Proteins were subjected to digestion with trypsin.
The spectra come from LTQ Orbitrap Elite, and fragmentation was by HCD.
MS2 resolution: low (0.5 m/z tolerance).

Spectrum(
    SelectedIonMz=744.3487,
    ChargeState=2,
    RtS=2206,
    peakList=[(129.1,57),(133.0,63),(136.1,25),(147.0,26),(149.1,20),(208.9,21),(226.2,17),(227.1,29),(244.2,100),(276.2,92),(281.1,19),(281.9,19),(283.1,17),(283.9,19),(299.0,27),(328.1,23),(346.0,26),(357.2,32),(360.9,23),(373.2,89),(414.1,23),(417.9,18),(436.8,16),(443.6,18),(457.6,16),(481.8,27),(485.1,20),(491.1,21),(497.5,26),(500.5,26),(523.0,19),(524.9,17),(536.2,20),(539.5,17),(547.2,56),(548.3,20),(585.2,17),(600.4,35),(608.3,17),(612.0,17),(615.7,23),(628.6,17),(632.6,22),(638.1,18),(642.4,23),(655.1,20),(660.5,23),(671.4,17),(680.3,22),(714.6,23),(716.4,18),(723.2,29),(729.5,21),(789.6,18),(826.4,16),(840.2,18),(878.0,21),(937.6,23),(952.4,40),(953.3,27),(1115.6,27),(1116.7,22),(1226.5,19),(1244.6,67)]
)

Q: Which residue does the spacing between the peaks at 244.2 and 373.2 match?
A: The gap is 129.0, which matches glutamate (E), residue mass 129.0.

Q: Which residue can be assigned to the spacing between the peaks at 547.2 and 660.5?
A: Spacing 113.3 -> leucine or isoleucine (L/I), residue mass 113.1.

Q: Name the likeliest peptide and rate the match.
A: DQEYYEISAIKE (99%)

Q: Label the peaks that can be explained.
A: {"imm. Y": 136.1, "b2-H2O": 226.2, "b2-NH3": 227.1, "b2": 244.2, "y2": 276.2, "b3": 373.2, "b4": 536.2, "y5": 547.2, "y5+i": 548.3, "y6-H2O": 642.4, "y6": 660.5, "y7": 789.6, "y8": 952.4, "y8+i": 953.3, "y9": 1115.6, "y9+i": 1116.7, "y10": 1244.6}

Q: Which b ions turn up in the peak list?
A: b2, b3 and b4.

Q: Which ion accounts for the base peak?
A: m/z 244.2 is b2: the first 2 residues (DQ), charge 1+.